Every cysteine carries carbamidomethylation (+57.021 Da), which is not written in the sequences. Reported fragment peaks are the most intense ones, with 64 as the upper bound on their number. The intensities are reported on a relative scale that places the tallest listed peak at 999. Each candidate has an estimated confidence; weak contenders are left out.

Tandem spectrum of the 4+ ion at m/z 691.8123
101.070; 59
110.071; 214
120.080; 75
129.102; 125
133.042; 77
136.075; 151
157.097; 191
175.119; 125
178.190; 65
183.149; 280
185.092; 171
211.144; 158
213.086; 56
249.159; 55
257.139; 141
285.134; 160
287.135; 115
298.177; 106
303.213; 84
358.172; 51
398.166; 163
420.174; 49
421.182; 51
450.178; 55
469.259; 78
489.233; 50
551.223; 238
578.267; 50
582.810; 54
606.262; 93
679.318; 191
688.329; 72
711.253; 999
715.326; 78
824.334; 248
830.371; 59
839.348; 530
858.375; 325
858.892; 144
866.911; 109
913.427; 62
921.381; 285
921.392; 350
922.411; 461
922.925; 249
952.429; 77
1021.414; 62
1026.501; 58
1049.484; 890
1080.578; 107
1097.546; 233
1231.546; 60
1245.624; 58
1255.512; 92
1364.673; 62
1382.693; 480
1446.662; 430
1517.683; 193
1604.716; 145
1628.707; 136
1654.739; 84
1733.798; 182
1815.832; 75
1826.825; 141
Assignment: KSPLYDNCFLHAPDGQPLCTCDR
P(correct): 90%
Mods: only the fixed ones | Order not fixed by the main ion series: K1-P3, L4-H11, P13-Q16, C21-D22
Peaks accounted for: 101.07 (immonium Q); 110.07 (immonium H); 120.08 (immonium F); 133.04 (immonium C(cam)); 136.08 (immonium Y); 157.10 (b3++); 175.12 (y1); 298.18 (SPL internal); 398.17 (PDGQ internal); 421.18 (HAPD internal); 450.18 (y3); 489.23 (PLYD internal); 551.22 (y4); 679.32 (b11-H2O++); 688.33 (b11++); 711.25 (y5); 715.33 (b12-NH3++); 824.33 (y6); 913.43 (b16-H2O++); 921.39 (y7); 922.41 (b16++); 1446.66 (b12); 1826.83 (b16-NH3)

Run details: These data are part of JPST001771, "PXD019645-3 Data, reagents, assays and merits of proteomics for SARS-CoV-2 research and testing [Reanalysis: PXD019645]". Digestion was done with trypsin. Instrument of acquisition: Orbitrap Fusion Lumos.